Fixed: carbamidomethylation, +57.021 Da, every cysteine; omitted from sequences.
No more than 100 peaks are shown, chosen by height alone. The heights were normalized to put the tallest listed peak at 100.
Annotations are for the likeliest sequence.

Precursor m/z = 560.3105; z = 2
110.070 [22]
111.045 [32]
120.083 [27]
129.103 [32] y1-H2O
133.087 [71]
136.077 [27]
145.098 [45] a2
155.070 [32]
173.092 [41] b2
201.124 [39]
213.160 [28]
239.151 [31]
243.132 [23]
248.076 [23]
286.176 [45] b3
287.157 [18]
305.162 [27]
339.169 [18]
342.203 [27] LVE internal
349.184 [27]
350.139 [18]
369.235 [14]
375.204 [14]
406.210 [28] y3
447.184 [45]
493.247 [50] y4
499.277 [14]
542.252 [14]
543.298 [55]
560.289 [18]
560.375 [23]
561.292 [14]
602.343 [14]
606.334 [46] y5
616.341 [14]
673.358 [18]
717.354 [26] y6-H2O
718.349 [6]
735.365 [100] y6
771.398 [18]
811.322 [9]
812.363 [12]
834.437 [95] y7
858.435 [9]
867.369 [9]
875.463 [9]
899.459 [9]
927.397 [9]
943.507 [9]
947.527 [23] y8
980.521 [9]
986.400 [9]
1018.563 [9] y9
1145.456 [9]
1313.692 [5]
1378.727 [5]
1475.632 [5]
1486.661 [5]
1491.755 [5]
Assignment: TALVEISCVK
ID confidence: strong, 90%
Other candidates: none close
Mass error: +5.3 ppm | Explained intensity: 39% | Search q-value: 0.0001 | Taxon: Oryctolagus cuniculus | Measured neutral mass: 1118.606 Da

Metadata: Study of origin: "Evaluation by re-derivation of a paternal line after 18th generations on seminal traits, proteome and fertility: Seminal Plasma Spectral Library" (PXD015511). The origin of the sample is Oryctolagus cuniculus. Sample details: strain: paternal line R; material: seminal plasma; extract: 1D SDS-PAGE gel slices, in-gel trypsin digest. The protease used was trypsin. The data come from TripleTOF 5600.